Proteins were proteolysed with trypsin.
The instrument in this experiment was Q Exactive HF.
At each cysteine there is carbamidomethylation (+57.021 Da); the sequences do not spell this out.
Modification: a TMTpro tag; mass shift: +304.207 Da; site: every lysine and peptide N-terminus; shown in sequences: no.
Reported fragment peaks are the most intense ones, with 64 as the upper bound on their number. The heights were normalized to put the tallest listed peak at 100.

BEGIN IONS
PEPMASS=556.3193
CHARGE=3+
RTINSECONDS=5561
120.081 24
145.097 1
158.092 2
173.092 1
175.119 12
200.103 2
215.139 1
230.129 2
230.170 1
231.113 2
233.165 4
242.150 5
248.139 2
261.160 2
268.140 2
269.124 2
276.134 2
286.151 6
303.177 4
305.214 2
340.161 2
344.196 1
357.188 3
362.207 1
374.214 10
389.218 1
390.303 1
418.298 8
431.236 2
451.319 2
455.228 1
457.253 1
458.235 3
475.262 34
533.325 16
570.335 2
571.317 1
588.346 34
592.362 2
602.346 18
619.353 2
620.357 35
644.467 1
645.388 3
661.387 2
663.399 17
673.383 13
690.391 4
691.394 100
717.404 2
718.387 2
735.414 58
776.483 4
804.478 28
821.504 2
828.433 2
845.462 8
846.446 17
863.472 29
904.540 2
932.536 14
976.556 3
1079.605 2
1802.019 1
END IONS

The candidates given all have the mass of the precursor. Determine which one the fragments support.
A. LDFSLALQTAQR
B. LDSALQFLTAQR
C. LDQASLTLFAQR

Which one? B, LDSALQFLTAQR. Count the b and y ions that match: 6 for A, 15 for B and 8 for C.

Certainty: 99%
Ions assigned: imm F = 120.081, int TA-CO = 145.097, y1-NH3 = 158.092, int TA = 173.092, y1 = 175.119, int AQ = 200.103, int LT = 215.139, int FL-CO = 233.165, int LQ = 242.150, int QF-CO = 248.139, int FL = 261.160, int QF = 276.134, y2-NH3 = 286.151, y2 = 303.177, cleaved tag = 305.214, int FLT-H2O = 344.196, y3-NH3 = 357.188, int FLT = 362.207, y3 = 374.214, int LQF = 389.218, a1 = 390.303, b1 = 418.298, y4-H2O = 457.253, y4-NH3 = 458.235, y4 = 475.262, b2 = 533.325, y5-H2O = 570.335, y5-NH3 = 571.317, y5 = 588.346, a3 = 592.362, b3-H2O = 602.346, b3 = 620.357, a4 = 663.399, b4-H2O = 673.383, b4 = 691.394, y6-H2O = 717.404, y6-NH3 = 718.387, y6 = 735.414, a5 = 776.483, b5 = 804.478, y7-H2O = 845.462, y7-NH3 = 846.446, y7 = 863.472, a6 = 904.540, b6 = 932.536, y8 = 976.556, b7 = 1079.605